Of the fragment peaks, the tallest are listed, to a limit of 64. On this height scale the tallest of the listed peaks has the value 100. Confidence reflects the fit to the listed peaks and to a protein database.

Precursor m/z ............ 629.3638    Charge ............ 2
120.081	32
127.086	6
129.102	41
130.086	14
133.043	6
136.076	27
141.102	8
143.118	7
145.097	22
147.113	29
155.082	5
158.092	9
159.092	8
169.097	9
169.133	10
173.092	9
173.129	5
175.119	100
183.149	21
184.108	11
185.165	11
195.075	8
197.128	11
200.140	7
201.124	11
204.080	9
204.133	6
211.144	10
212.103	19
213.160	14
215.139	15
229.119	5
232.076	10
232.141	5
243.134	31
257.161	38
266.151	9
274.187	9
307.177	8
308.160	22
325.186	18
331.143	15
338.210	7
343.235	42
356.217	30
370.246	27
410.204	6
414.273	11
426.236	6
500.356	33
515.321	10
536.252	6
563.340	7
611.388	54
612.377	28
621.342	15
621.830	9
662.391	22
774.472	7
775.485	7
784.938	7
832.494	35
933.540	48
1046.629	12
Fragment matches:
147.113  y1 +K
343.235  y3 +PV
414.273  y4 +A
515.321  y5 +T
662.391  y6 +F
832.494  y8 +GI
933.540  y9 +T
1046.629  y10 +L
212.103  b2 +NP
325.186  b3 +L
426.236  b4 +T
129.102  y1-H2O
130.086  y1-NH3
563.340  y11-H2O++
195.075  b2-NH3
307.177  b3-H2O
308.160  b3-NH3
184.108  a2
120.081  F immonium
Interpretation: NPLTGIFTAPVK (confidence 99%)
Formula: C59H96N14O16; Mass error: +0.1 ppm; Matched intensity: 36%; Backbone bonds with an ion: 8 of 11; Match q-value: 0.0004; From protein: C1q domain-containing protein (LOC127368403, A0A8C4E9R9); Position in protein: 90-101; Species: Dicentrarchus labrax; Neutral mass: 1256.713 Da; Order not fixed by the main ion series: N1-P2, G5-I6, P10-V11

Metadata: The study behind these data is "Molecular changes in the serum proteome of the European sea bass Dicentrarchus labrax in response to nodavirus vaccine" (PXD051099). In terms of species, the sample is from Dicentrarchus labrax. Experimental condition: material: blood serum. Proteins were cut into peptides with trypsin. Instrument used: Orbitrap Exploris 480.